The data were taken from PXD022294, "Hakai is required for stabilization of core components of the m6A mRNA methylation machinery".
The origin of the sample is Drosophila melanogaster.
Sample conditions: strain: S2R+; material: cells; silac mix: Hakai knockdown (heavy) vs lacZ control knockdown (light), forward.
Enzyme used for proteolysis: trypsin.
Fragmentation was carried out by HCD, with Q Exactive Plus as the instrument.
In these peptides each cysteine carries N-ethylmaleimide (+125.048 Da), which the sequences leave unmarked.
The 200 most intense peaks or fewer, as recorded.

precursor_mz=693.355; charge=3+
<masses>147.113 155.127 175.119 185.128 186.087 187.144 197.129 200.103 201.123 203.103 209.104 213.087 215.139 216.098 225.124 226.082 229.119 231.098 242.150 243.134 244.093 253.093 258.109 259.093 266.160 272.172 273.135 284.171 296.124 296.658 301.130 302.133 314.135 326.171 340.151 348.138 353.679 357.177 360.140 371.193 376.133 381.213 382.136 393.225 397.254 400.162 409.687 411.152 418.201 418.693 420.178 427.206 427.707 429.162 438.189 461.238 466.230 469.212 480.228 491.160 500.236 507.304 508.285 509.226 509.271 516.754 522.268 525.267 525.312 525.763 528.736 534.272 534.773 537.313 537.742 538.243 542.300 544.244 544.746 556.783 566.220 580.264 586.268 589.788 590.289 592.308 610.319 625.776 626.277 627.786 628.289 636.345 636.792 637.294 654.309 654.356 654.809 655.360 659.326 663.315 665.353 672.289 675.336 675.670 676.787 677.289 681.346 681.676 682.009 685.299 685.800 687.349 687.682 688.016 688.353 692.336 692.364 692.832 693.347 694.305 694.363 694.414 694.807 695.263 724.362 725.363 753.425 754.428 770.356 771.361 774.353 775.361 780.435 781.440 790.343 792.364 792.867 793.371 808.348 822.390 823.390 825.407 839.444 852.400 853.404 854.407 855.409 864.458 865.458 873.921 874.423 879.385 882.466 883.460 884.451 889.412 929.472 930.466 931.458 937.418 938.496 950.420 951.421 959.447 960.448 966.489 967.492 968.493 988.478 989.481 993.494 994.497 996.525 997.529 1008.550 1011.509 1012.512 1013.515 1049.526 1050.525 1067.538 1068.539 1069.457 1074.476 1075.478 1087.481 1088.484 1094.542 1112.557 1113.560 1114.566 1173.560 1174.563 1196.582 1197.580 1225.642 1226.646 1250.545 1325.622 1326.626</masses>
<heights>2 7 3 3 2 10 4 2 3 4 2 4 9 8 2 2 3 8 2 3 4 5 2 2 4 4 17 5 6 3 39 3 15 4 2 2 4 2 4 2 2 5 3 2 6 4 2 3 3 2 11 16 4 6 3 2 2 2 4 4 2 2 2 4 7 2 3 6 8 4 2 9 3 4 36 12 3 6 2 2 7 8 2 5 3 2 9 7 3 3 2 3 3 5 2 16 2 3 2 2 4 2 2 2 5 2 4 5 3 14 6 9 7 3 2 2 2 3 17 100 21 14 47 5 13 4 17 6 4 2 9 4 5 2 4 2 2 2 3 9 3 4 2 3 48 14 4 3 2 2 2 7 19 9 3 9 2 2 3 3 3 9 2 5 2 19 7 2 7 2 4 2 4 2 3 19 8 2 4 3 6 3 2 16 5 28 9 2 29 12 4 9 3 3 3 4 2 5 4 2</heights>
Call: R(+10)VDQTNELTEEVEQLEK(+8)
Probability: 99%
Elemental formula: C73[13C]12H142N18[15N]6O35
Calculated mass: 2077.0294 Da
Share of listed intensity explained: 42%
Neutral mass: 2077.043 Da
Stretches of unproven order: R1-D3
Marked peaks: 853.404 [b7], 1112.557 [y9], 882.466 [y7], 966.489 [b8], 1011.509 [y8], 693.347 [precursor+++], 753.425 [y6], 427.206 [b7++], 654.356 [y5], 854.407 [b7 isotope], 724.362 [b6], 1113.560 [y9 isotope], 187.144 [internal LT-CO], 534.272 [b9++], 687.349 [precursor-H2O+++], 610.319 [b5], 215.139 [internal LT], 216.098 [internal TN], 1012.512 [y8 isotope], 231.098 [internal TE], 525.312 [y4], 687.682 [precursor-H2O+++ isotope], 155.127 [y1], 967.492 [b8 isotope], 509.271 [b4], 397.254 [y3], 1067.538 [b9], 754.428 [y6 isotope], 525.267 [b9-H2O++], 284.171 [y2], 381.213 [b3], 589.788 [b10-H2O++], 427.707 [b7++ isotope], 825.407 [a7], 244.093 [internal DQ], 993.494 [y8-H2O], 360.140 [internal TEE], 1325.622 [b11], 203.103 [internal TE-CO], 1114.566 [y9 2nd isotope], 1049.526 [b9-H2O], 725.363 [b6 isotope], 1225.642 [y10], 197.129 [internal LT-H2O], 855.409 [b7 2nd isotope], 266.160 [y2-H2O], 213.087 [internal TE-H2O], 353.679 [b6-H2O++], 201.123 [internal EV-CO], 229.119 [internal EV], 534.773 [b9++ isotope], 636.345 [y5-H2O], 688.016 [precursor-H2O+++ 2nd isotope], 1196.582 [b10], 655.360 [y5 isotope], 243.134 [internal EL], 864.458 [y7-H2O], 1068.539 [b9 isotope], 418.201 [b7-H2O++], 296.658 [b5-H2O++], 938.496 [a8], 590.289 [b10-H2O++ isotope], 1050.525 [b9-H2O isotope], 1197.580 [b10 isotope], 259.093 [internal EE], 242.150 [internal QL], 508.285 [y4-NH3], 1326.626 [b11 isotope], 663.315 [b11++], 418.693 [b7-NH3++], 1013.515 [y8 2nd isotope], 258.109 [internal EQ], 994.497 [y8-H2O isotope], 357.177 [internal NEL], 592.308 [b5-H2O], 225.124 [internal EL-H2O], 688.353 [precursor-H2O+++ 3rd isotope], 1094.542 [y9-H2O], 654.309 [b11-H2O++], 654.809 [b11-H2O++ isotope], 371.193 [internal EQL], 500.236 [internal EQLE], 865.458 [y7-H2O isotope], 1226.646 [y10 isotope], 968.493 [b8 2nd isotope], 507.304 [y4-H2O], 556.783 [y9++]